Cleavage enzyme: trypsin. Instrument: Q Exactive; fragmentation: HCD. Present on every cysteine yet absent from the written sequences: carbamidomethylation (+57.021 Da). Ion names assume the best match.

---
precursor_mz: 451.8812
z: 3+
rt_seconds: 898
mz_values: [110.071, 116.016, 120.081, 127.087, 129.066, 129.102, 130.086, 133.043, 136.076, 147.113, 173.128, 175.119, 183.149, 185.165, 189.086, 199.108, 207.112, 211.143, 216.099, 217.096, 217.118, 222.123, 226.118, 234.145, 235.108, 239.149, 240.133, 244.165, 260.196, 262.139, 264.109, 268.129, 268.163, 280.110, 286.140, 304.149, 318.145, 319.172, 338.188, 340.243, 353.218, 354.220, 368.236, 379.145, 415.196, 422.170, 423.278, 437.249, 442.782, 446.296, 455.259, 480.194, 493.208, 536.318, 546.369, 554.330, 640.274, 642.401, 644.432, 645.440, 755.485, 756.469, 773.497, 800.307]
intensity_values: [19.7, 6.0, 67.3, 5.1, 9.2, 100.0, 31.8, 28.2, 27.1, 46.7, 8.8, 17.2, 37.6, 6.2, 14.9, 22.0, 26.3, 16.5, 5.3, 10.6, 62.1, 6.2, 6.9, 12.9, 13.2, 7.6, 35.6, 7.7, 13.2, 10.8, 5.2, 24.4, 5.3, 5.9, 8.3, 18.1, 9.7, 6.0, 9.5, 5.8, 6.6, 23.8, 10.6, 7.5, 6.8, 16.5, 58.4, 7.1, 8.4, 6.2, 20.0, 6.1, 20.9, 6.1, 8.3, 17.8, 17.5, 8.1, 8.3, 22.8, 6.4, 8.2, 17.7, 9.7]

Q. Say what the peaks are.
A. y1 = 147.113 | y2 = 262.139 | y3 = 422.170 | y4 = 493.208 | y5 = 640.274 | y6 = 800.307 | b5 = 455.259 | b6 = 554.330 | y1-H2O = 129.102 | y1-NH3 = 130.086 | b5-H2O = 437.249 | b6-H2O = 536.318 | internal-PAG = 226.118 | internal-CFA = 379.145 | imm(F) = 120.081 | imm(C(cam)) = 133.043

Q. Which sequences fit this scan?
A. KPAGTVCFACDK [0.99]

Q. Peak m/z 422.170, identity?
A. m/z 422.170 is assigned as y3, that is, the last 3 residues (CDK), charge 1+.